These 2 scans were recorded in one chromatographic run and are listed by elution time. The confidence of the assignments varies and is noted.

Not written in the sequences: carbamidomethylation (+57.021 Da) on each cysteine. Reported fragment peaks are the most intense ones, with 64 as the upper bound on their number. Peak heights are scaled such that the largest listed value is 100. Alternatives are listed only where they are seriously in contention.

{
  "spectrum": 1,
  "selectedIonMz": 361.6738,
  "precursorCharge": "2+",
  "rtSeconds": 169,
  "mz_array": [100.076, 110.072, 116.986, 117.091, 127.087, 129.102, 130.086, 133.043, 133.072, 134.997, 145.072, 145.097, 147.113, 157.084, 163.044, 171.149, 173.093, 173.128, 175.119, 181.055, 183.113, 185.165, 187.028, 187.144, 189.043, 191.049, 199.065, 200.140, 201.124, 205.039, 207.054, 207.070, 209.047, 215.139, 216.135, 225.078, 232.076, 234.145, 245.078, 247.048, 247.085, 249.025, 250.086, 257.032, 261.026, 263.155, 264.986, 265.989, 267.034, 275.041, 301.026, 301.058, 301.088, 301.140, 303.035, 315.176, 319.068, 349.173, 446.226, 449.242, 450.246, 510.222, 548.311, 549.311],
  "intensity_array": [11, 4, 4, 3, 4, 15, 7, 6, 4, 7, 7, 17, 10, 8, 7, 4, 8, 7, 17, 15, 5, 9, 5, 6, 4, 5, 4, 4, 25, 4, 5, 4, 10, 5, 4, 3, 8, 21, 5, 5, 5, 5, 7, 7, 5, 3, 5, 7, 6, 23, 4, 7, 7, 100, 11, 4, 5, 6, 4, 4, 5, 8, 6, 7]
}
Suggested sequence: no confident match

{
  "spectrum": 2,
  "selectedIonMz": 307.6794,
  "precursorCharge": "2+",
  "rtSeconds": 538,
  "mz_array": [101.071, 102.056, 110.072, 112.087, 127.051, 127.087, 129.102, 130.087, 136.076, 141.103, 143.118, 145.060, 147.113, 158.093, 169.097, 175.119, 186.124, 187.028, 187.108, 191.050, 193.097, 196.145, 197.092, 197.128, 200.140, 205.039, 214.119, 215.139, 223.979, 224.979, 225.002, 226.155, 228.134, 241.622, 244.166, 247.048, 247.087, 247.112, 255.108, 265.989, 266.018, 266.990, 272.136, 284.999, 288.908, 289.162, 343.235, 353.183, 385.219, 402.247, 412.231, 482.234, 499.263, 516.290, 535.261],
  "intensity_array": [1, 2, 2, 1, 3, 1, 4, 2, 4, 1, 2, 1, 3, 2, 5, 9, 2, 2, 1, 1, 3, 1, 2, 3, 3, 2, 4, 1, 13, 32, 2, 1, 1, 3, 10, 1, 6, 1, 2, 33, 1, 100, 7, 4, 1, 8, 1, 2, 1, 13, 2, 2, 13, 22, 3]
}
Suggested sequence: no reliable match

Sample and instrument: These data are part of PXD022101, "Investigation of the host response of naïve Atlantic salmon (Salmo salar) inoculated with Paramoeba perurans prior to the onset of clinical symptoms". The sample is from Salmo salar. Sample details: material: blood serum. Protease for the digest: trypsin. Which instrument and fragmentation? Q Exactive and HCD.